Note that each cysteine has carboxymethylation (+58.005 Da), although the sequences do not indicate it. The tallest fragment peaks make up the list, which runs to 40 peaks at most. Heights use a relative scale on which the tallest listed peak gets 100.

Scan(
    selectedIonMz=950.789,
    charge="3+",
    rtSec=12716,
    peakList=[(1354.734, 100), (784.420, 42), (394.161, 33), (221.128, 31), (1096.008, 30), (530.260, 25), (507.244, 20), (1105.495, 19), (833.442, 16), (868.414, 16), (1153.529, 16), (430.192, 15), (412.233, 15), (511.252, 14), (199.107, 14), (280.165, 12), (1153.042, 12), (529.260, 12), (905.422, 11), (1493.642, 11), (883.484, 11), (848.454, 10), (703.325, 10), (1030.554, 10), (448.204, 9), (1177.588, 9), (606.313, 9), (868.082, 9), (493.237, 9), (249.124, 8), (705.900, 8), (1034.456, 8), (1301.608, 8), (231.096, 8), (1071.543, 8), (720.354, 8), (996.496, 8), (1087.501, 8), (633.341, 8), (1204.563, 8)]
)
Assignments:
a2 221.128
b2 249.124
int(EGDK) 430.192
y24(3+) 868.082
y24(3+) M+1 868.414
y8 905.422
y9 1034.456
y10-H2O 1087.501
y20(2+) 1096.008
y10 1105.495
y21(2+) 1153.042
y11 1204.563
y24(2+) 1301.608
y13 1493.642
Possible sequences:
1. TFPTVNPSTGEIICQVAEGDKEDVDK	90%
Mods: only the fixed ones
Calculated mass: 2849.3277 Da
Share of listed intensity explained: 30%
Cleavages seen: 8 of 25
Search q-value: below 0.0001
Source protein: aldehyde dehydrogenase (NAD(+)) (ALDH2, A0A8I3WN11)
Protein positions: 53-78
Neutral mass: 2849.345 Da

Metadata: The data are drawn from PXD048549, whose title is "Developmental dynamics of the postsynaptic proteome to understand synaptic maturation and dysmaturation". Species listed for the study: Callithrix jacchus and Mus musculus. The sample: health: normal; time: adult; extract: postsynaptic density fraction. The digesting enzyme was trypsin. Run on Q Exactive HF-X, fragmented with HCD.